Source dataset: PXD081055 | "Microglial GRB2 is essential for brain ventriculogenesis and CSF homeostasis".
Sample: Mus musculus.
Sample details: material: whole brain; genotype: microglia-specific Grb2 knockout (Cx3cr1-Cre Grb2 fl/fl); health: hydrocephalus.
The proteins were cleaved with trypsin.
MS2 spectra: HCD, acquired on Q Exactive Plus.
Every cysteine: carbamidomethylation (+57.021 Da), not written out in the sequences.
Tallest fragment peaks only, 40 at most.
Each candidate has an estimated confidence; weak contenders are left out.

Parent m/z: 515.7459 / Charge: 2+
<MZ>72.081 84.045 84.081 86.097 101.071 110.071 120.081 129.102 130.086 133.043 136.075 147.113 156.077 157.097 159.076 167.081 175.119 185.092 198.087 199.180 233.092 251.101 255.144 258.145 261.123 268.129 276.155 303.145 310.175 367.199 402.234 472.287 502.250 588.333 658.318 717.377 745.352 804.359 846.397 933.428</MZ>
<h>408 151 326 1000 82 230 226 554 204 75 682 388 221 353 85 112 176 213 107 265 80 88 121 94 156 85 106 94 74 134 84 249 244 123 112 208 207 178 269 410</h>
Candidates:
- PSTSGSFGYK: 99%
Modifications: none
Calculated monoisotopic mass: 1029.4767 Da
Error: +0.5 ppm
Source protein: Neuron navigator 1 (Nav1, Q8CH77)
Neutral mass: 1029.477 Da
Annotated peaks: 84.081 imm K-NH3; 120.081 imm F; 129.102 y1-H2O; 130.086 y1-NH3; 136.075 imm Y; 147.113 y1; 157.097 a2; 167.081 b2-H2O; 185.092 b2; 258.145 a3; 268.129 b3-H2O; 310.175 y2; 367.199 y3; 658.318 y6; 745.352 y7; 846.397 y8; 933.428 y9